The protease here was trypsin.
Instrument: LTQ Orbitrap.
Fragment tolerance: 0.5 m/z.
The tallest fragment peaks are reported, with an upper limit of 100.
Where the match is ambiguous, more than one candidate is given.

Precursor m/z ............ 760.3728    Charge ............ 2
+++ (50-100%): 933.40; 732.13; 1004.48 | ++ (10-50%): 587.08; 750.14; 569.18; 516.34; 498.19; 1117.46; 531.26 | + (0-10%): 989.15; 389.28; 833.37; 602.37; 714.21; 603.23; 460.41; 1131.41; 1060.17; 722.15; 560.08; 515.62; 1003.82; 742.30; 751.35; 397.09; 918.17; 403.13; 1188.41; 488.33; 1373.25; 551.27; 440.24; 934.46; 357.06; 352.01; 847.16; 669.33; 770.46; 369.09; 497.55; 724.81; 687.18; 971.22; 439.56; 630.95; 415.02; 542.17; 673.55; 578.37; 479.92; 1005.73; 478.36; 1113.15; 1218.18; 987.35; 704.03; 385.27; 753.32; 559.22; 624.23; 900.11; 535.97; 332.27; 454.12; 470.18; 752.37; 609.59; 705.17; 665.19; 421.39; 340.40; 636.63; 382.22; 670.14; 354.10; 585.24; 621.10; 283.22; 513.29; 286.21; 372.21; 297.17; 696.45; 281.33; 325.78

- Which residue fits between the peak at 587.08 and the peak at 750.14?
  It works out to 163.06, which fits tyrosine (Y) (residue mass 163.06).

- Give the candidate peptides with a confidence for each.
  GDETLAYPAAAAGGQK - high, 99%

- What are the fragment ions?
  389.28  y4
403.13  b4
460.41  y5
488.33  a5
498.19  b5-H2O
516.34  b5
531.26  y6
569.18  b6-H2O
587.08  b6
602.37  y7
722.15  a7
732.13  y15(2+) or b7-H2O
750.14  b7
770.46  y9
847.16  b8
918.17  b9
933.40  y10
934.46  y10 isotope
1004.48  y11
1117.46  y12
1131.41  b12
1188.41  b13

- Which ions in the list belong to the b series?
  b4, b5, b6, b7, b8, b9, b12 and b13.

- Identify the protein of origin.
  Os01g0698000 protein (Os01g0698000, Q8LJ05), residues 4 to 19.